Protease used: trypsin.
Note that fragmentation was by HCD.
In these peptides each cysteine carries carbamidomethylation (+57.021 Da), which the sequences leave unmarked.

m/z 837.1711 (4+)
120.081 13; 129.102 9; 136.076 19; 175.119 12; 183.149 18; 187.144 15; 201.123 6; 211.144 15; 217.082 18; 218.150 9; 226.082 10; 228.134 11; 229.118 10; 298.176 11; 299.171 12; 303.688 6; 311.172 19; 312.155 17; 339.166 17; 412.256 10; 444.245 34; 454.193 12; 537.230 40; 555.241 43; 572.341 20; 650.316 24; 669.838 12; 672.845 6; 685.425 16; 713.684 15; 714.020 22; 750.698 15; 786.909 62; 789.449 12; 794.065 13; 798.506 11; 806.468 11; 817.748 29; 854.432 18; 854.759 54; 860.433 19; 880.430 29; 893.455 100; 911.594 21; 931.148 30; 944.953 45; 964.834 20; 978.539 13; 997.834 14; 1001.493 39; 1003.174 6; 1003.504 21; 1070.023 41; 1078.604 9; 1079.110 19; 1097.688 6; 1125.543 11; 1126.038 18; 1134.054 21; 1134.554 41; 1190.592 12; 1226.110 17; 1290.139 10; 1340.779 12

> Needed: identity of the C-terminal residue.
R, that is, arginine.

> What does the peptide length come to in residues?
A total of 28 residues.

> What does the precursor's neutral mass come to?
Applying (m/z − 1.00728) × 4 yields 3344.655 Da.

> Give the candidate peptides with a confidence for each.
[Gln->pyro-Glu]-QNLDTIVQAIQHIEGTQEKQELEEEQRR
Probability: 99%

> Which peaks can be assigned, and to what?
- y1, 175.12
- LD-CO internal, 201.12
- DT internal, 217.08
- b2, 226.08
- NL internal, 228.13
- LD internal, 229.12
- VQA internal, 299.17
- a3, 311.17
- b3, 339.17
- IVQA internal, 412.26
- b4, 454.19
- b5-H2O, 537.23
- b5, 555.24
- b6-H2O, 650.32
- b12²⁺, 672.85
- y17³⁺, 713.68
- y17³⁺ 13C, 714.02
- y19³⁺, 794.07
- y20³⁺, 817.75
- y21³⁺, 860.43
- y14²⁺, 880.43
- y22³⁺, 893.46
- y23³⁺, 931.15
- y15²⁺, 944.95
- y24³⁺, 964.83
- b18²⁺, 1001.49
- y25³⁺, 1003.17
- y17²⁺, 1070.02
- y18-NH3²⁺, 1125.54
- y18-NH3²⁺ 13C, 1126.04
- y18²⁺, 1134.05
- y18²⁺ 13C, 1134.55
- y19²⁺, 1190.59
- y20²⁺, 1226.11
- y21²⁺, 1290.14